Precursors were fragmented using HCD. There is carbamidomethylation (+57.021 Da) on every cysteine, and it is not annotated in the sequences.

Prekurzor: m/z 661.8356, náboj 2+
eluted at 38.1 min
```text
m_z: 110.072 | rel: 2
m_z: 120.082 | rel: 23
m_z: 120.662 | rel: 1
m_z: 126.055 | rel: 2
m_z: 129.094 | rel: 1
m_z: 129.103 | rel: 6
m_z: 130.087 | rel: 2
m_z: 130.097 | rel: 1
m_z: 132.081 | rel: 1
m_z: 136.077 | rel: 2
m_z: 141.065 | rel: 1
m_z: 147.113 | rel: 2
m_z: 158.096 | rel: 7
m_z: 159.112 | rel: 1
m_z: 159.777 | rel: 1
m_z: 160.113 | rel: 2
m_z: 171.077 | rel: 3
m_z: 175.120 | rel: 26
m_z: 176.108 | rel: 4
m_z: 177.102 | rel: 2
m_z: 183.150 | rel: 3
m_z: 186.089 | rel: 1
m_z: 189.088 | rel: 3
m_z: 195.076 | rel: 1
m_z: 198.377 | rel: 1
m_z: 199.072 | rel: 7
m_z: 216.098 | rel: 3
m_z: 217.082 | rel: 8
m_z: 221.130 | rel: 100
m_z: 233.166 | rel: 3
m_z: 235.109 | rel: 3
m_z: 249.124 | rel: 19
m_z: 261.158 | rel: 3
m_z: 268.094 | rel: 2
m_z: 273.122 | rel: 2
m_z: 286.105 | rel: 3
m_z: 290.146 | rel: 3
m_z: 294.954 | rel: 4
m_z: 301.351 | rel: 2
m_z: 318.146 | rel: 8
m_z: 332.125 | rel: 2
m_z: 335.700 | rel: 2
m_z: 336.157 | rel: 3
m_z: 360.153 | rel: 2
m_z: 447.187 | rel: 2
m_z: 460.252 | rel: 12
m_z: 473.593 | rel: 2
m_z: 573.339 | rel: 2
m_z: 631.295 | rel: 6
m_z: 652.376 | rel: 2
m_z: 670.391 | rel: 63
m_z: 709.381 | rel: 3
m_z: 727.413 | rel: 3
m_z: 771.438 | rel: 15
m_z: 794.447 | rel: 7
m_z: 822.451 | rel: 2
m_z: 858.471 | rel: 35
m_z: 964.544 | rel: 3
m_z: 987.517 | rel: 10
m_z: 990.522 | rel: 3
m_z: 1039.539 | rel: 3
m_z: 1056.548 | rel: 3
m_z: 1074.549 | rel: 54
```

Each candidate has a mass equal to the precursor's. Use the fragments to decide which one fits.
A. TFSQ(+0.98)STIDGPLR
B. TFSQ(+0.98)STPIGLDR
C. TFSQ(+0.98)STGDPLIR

TFSQ(+0.98)STPIGLDR, labeled B. Per candidate, the matched b and y ions number 9 for A, 12 for B and 9 for C.

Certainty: 99%
Interpreted peaks:
120.082: F immonium
171.077: int(ST-H2O)
175.120: y1
189.088: int(ST)
199.072: int(SQ(+0.98)-H2O)
217.082: int(SQ(+0.98))
221.130: a2
235.109: int(FS)
249.124: b2
273.122: y2-NH3
290.146: y2
318.146: b3-H2O
335.700: y6(2+)
336.157: b3
447.187: b4-H2O
460.252: y4
573.339: y5
652.376: y6-H2O
670.391: y6
771.438: y7
858.471: y8
987.517: y9
1074.549: y10